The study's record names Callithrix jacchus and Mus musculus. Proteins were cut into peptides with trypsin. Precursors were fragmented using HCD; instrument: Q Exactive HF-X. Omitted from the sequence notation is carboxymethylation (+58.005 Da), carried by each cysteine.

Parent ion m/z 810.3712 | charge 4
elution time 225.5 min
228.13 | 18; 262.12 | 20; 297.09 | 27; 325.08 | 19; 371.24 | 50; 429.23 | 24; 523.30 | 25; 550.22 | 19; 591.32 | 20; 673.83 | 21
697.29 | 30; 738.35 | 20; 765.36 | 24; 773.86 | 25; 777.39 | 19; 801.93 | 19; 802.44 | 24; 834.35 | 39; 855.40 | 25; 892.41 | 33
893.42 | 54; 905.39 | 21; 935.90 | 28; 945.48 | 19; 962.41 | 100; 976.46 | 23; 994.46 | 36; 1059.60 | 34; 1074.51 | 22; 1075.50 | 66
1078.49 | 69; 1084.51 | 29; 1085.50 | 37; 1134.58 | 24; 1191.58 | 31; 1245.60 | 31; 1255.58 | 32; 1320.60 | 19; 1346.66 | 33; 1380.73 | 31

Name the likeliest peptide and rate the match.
{"KLCQSFQTFNICYAETGLLGAHFVCDR": "very strong"}

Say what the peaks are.
550.22 is y4 | 697.29 is y5 | 834.35 is y6 | 905.39 is y7 | 962.41 is y8 | 1075.50 is y9 | 1245.60 is y11 | 1346.66 is y12 | 673.83 is y12++ | 738.35 is y13++ | 773.86 is y14++ | 855.40 is y15++ | 935.90 is y16++ | 765.36 is b6 | 893.42 is b7 | 994.46 is b8 | 1255.58 is b10 | 976.46 is b8-H2O | 228.13 is int NI | 262.12 is int FN | 297.09 is int CY-CO | 325.08 is int CY
Further peaks fit a co-eluting peptide: LSVEIWDWDLTSR [z=2] - 429.23 is b4 | 892.41 is y7 | 1078.49 is y8 | 1191.58 is y9